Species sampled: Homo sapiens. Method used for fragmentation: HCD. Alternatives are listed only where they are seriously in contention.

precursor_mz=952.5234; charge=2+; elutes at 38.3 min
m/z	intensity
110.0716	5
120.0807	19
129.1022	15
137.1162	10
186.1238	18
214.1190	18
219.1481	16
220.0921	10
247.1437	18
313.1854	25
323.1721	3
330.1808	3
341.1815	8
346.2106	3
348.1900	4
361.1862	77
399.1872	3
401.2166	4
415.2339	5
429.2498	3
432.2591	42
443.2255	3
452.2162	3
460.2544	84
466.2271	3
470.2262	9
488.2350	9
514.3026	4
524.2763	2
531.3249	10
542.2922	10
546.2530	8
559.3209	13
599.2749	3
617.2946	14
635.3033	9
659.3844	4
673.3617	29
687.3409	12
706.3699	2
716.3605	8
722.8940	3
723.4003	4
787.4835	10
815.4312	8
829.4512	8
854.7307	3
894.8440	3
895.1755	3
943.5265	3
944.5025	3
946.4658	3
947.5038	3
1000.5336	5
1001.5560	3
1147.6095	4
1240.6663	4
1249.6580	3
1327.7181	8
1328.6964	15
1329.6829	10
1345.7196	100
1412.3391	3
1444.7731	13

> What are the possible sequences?
1) FVNVVPTFGKKKGPNANS | 0.99

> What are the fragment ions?
  120.0807 immonium F
  186.1238 internal GK
  214.1190 internal VN
  219.1481 a2
  220.0921 y2
  247.1437 b2
  313.1854 internal VNV
  361.1862 b3
  432.2591 a4
  443.2255 b4-NH3
  460.2544 b4
  531.3249 a5
  542.2922 b5-NH3
  559.3209 b5
  659.3844 internal PTFGKK
  673.3617 y13^2+
  687.3409 y7
  722.8940 y14^2+
  723.4003 y14^2+ isotope
  815.4312 y8
  829.4512 y16^2+
  943.5265 y9
  1147.6095 y11
  1327.7181 y13-H2O
  1328.6964 y13-NH3
  1345.7196 y13
  1444.7731 y14

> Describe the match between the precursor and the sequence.
The error is +0.3 ppm relative to the theoretical m/z of 952.5231.

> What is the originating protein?
Ubiquitin-like FUBI-ribosomal protein eS30 fusion protein (FAU, P62861), residues 116 to 133.

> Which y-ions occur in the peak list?
y2, y7, y8, y9, y11, y13, y14 and y16.